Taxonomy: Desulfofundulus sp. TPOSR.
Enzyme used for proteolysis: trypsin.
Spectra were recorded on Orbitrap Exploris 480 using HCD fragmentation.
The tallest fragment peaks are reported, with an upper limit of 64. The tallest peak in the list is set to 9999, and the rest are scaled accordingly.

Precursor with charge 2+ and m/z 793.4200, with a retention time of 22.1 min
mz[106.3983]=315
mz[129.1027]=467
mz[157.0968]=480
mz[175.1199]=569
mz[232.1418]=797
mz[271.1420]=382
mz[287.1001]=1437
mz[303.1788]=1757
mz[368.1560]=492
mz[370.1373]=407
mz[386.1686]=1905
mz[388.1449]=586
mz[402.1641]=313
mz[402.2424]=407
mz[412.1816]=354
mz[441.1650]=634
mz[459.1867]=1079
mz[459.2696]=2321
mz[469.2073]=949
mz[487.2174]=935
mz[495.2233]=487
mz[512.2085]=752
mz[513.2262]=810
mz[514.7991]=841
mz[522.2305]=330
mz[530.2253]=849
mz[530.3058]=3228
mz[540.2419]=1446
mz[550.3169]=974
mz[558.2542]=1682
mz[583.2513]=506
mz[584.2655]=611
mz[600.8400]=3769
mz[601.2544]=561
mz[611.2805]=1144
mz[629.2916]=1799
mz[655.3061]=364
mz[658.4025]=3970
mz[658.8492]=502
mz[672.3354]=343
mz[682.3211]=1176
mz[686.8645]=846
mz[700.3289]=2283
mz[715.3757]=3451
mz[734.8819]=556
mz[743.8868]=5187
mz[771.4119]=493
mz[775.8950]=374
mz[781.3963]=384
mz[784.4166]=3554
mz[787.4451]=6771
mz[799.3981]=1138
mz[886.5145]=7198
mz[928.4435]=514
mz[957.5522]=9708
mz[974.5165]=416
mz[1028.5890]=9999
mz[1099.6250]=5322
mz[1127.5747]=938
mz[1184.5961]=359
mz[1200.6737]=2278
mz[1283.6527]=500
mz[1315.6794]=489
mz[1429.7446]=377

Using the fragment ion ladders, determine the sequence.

The precursor at m/z 793.4200, charge 2+, has a neutral mass of 1584.825 Da.

Start at 19.018 (water plus a proton) and follow the y series from the C-terminus:
y1 175.1199: +156.1021 = R
y2 232.1418: +57.0219 = G
y3 303.1788: +71.0370 = A
y ion 459.2696: +156.0908 = possibly R, or G + V
y ion 530.3058: +71.0362 = A
y ion 658.4025: +128.0967 = K
y ion 787.4451: +129.0426 = E
y ion 886.5145: +99.0694 = V
y ion 957.5522: +71.0377 = A
y ion 1028.5890: +71.0368 = A
y ion 1099.6250: +71.0360 = A
y ion 1200.6737: +101.0487 = T
y ion 1429.7446: +229.0709 = possibly D + N
Delta (MH+ - last y): 156.09 = possibly R, or G + V

Here is the b series, read from the N-terminus and starting from a proton (1.007):
b ion 157.0968: +156.0895 = possibly R, or G + V
b ion 271.1420: +114.0452 = possibly N, or G + G
b ion 386.1686: +115.0266 = D
b ion 487.2174: +101.0488 = T
b ion 558.2542: +71.0368 = A
b ion 629.2916: +71.0374 = A
b ion 700.3289: +71.0373 = A
b ion 799.3981: +99.0692 = V
b ion 928.4435: +129.0454 = E
b ion 1127.5747: +199.1312 = possibly A + K
b ion 1184.5961: +57.0214 = G
b ion 1283.6527: +99.0566 = V
Difference between MH+ less water and the last b ion: 284.17 = possibly Q + R

The steps fix <156.0895><114.0452>DTAAAVEKAGVAGR, where a mass stands for residues that they leave open.

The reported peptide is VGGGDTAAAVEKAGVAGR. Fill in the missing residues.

156.0895: VG, 156.090 by calculation
114.0452: GG, 114.043 by calculation
Peptide mass: 1584.822 Da (calculated).

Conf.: confident, 99%
Interpreted peaks:
a2 129.10
b2 157.10
y1 175.12
y2 232.14
b4 271.14
GGGD internal 287.10
y3 303.18
b5-H2O 368.16
b5 386.17
y5 459.27
b6-H2O 469.21
b6 487.22
y11(2+) 514.80
y6 530.31
b7-H2O 540.24
y12(2+) 550.32
b7 558.25
y13(2+) 600.84
b8-H2O 611.28
b8 629.29
y7 658.40
a9 672.34
b9-H2O 682.32
y15(2+) 686.86
b9 700.33
y16(2+) 715.38
y17-H2O(2+) 734.88
y17(2+) 743.89
p-H2O(2+) 784.42
y8 787.45
b10 799.40
y9 886.51
b11 928.44
y10 957.55
y11 1028.59
y12 1099.63
b13 1127.57
b14 1184.60
y13 1200.67
b15 1283.65
y16 1429.74